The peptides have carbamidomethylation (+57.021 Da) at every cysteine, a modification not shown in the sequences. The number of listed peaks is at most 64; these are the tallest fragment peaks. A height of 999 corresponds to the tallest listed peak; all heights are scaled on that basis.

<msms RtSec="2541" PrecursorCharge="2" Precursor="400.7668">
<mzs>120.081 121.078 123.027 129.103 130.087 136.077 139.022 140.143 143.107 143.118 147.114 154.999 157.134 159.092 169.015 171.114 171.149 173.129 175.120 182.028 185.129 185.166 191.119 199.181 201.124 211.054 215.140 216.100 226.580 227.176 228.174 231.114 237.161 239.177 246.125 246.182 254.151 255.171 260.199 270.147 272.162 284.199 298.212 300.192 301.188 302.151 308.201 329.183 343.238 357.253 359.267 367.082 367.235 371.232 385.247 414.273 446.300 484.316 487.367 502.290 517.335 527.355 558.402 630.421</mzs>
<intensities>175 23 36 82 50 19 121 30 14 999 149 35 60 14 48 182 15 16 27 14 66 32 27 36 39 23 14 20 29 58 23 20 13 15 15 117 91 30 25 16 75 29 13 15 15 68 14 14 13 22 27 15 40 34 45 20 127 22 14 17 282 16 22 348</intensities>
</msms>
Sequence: GLLASLVK
Confidence in the match: 98%
Not ruled out: none close
Formula: C37H69N9O10 | Calculated monoisotopic mass: 799.5167 Da | Bonds covered: 6 of 7 | Protein: Metallo-hydrolase/oxidoreductase superfamily protein (T3M22.5, Q9C535) | Protein positions: 304-311 | Organism: Arabidopsis thaliana | Order not fixed by the main ion series: G1-L2
Peaks accounted for: 129.103 is y1-H2O, 130.087 is y1-NH3, 143.118 is a2, 147.114 is y1, 157.134 is int. LA-CO, 171.114 is b2, 173.129 is int. SL-CO, 185.129 is int. LA, 199.181 is int. LL-CO, 201.124 is int. SL, 215.140 is y4-NH3 2+, 227.176 is int. LL, 228.174 is y2-H2O, 246.182 is y2, 254.151 is int. LAS-H2O, 272.162 is int. LAS, 284.199 is b3, 298.212 is int. LLA, 300.192 is int. SLV, 359.267 is y3, 371.232 is int. ASLV, 385.247 is int. LLAS, 446.300 is y4, 517.335 is y5, 630.421 is y6

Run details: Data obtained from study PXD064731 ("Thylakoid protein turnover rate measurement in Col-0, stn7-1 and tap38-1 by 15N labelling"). Species sampled: Arabidopsis thaliana. Experimental condition: strain: Col-0; genotype: wild type; treatment: 15N metabolic labelling. The proteins underwent trypsin digestion. MS/MS on Orbitrap Exploris 240, fragmentation by HCD.